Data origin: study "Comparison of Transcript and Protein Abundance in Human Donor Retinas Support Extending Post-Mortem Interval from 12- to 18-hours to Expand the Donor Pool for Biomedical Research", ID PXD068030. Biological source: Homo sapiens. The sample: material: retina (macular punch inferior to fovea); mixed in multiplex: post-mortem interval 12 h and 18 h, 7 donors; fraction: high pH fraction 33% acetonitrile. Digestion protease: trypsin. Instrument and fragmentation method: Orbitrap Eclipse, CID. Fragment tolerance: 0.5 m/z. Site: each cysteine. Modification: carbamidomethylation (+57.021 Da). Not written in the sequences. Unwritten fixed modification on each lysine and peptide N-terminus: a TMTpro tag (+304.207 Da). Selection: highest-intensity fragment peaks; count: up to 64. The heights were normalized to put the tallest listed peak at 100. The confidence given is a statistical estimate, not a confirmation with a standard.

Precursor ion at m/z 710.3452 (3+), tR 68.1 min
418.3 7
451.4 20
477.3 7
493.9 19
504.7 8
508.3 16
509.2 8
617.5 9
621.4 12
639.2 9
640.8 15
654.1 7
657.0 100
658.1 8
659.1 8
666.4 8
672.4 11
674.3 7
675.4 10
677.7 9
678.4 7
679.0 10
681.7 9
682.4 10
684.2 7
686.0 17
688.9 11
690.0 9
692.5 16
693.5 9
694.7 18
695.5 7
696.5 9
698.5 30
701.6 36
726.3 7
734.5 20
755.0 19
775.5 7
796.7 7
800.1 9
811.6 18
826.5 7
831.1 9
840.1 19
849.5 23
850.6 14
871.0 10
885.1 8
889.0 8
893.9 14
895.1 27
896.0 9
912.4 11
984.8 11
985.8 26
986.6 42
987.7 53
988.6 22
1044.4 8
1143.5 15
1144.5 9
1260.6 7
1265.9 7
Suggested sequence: SCSSSCAVHDLIFWR [high]
Modified residues: only the fixed ones; Elemental formula: C86[13C]7H142N24[15N]2O27S2; Precursor error: -0.8 ppm; Bond coverage: 9 of 14; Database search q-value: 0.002; Order taken from the database: S1-S3, S5-A7, W14-R15
Peak annotations: y7 at 986.6; b10(2+) at 698.5; y6 at 849.5; y5 at 734.5; y7(2+) at 493.9; b11(2+) at 755.0; b12(2+) at 811.6; y3 at 508.3; b9(2+) at 640.8; b8 at 1143.5; y6+i at 850.6; y4 at 621.4; b3 at 639.2; b8+i at 1144.5; b7 at 1044.4; b13(2+) at 885.1; b4 at 726.3